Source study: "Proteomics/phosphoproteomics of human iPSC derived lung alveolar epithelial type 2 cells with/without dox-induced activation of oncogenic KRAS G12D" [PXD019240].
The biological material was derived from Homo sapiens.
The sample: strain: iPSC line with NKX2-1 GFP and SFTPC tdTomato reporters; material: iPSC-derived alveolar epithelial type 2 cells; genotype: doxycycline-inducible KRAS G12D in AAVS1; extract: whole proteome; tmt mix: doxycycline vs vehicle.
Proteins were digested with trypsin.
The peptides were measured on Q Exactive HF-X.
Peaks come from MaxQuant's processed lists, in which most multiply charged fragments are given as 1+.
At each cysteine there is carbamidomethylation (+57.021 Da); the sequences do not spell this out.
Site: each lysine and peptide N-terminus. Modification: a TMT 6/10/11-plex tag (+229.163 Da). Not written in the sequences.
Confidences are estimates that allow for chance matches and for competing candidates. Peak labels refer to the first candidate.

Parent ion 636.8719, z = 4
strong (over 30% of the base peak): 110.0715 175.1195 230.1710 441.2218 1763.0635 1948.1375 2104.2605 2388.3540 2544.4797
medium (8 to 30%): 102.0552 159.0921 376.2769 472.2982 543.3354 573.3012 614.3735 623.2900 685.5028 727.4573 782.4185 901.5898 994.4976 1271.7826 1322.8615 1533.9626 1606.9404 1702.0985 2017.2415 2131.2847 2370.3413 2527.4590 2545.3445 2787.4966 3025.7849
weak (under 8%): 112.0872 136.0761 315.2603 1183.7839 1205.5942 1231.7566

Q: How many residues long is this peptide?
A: Residue count: 18.

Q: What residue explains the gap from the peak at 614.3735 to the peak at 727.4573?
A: With a residue mass of 113.0841, leucine or isoleucine (L/I) matches the gap of 113.0838.

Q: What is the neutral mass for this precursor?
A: Taking the proton mass 1.00728 off the m/z and then multiplying by 4 gives 2543.458 Da.

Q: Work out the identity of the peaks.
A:
175.1195  y1 +R
441.2218  y3 +HE
782.4185  y6 +ILD
994.4976  y8 +PD
1205.5942  y10 +PN
472.2982  b2 +LE
543.3354  b3 +A
614.3735  b4 +A
727.4573  b5 +L
1183.7839  b7 +VK
1763.0635  b12
2104.2605  b15 +ILD
2370.3413  b17 +HE
1322.8615  b8-NH3
1533.9626  b10-NH3
315.2603  a1
2544.4797  p
102.0552  Imm-E
110.0715  Imm-H
112.0872  Imm-R-NH3
230.1710  whole tag

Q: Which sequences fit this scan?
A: LEAALVKRPNPDILDHER
Estimated confidence: 99%